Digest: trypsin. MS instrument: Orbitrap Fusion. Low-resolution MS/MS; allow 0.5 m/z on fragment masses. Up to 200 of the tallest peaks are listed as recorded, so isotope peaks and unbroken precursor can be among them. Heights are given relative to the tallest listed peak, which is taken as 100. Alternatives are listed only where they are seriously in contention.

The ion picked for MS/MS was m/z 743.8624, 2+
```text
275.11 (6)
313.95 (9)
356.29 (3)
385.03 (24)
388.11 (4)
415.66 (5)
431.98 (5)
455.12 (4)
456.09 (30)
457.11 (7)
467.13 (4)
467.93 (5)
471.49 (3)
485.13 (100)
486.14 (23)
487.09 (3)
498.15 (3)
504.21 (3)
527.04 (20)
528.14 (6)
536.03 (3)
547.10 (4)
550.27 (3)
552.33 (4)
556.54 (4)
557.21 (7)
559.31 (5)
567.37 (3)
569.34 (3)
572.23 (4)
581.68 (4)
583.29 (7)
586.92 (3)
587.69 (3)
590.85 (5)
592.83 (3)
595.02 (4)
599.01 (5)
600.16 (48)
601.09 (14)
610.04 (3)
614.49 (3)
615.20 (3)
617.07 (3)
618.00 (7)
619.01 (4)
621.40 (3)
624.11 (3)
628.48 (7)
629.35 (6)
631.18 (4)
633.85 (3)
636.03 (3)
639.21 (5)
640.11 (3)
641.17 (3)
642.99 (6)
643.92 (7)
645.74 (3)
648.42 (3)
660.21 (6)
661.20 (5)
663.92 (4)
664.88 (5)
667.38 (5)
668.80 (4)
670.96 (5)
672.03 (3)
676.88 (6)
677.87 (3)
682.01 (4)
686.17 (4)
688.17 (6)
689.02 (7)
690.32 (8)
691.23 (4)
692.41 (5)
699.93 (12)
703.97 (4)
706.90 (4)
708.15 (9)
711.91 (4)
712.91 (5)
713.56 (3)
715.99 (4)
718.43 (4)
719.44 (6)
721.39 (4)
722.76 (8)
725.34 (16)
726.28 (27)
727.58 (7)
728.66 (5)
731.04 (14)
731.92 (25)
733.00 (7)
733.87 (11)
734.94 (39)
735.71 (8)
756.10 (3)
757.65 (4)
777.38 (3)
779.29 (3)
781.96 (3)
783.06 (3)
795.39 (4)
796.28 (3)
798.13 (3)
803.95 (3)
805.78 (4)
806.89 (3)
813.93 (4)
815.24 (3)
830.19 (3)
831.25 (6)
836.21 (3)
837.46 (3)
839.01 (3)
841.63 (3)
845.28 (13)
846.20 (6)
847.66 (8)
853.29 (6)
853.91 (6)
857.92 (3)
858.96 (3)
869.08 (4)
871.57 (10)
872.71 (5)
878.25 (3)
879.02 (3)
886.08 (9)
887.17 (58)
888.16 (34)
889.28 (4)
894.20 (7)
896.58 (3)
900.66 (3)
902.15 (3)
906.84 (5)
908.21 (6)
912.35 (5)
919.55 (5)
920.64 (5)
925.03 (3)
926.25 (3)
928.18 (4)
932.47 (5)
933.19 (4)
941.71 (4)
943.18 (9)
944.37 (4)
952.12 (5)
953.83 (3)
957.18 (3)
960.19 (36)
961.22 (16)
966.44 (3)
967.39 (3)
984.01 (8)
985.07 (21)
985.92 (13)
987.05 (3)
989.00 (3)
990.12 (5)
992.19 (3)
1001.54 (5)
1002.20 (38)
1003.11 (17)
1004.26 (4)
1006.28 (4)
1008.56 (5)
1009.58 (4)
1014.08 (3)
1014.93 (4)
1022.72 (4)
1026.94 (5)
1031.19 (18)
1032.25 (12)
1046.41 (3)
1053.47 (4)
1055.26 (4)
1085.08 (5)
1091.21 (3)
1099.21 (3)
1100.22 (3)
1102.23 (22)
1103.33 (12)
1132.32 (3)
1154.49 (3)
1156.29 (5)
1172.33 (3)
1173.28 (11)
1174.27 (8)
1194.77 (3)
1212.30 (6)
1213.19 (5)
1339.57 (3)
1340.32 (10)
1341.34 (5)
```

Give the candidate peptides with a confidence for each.
1. [Acetyl]-GTLAAADNMDPLQK: 99%

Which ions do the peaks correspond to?
mz,ion
388.11,y3
485.13,y4
600.16,y5
731.04,y6
845.28,y7
960.19,y8
1031.19,y9
1102.23,y10
1173.28,y11
313.95,b3
385.03,b4
456.09,b5
527.04,b6
756.10,b8
887.17,b9
1002.20,b10
1099.21,b11
1212.30,b12
1340.32,b13
943.18,y8-17
624.11,b7-18
734.94,prec-18^2+
457.11,b5 M+1
486.14,y4 M+1
528.14,b6 M+1
601.09,y5 M+1
846.20,y7 M+1
888.16,b9 M+1
944.37,y8-17 M+1
961.22,y8 M+1
1003.11,b10 M+1
1032.25,y9 M+1
1103.33,y10 M+1
1174.27,y11 M+1
1213.19,b12 M+1
1341.34,b13 M+1

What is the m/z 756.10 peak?
The annotation at m/z 756.10 is b8, which stands for the first 8 residues (GTLAAADN), charge 1+.

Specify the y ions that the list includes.
y3, y4, y5, y6, y7, y8, y9, y10 and y11.

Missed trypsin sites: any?
No site was missed.

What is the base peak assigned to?
Ion: y4. m/z: 485.13. Corresponds to the last 4 residues (PLQK), charge 1+.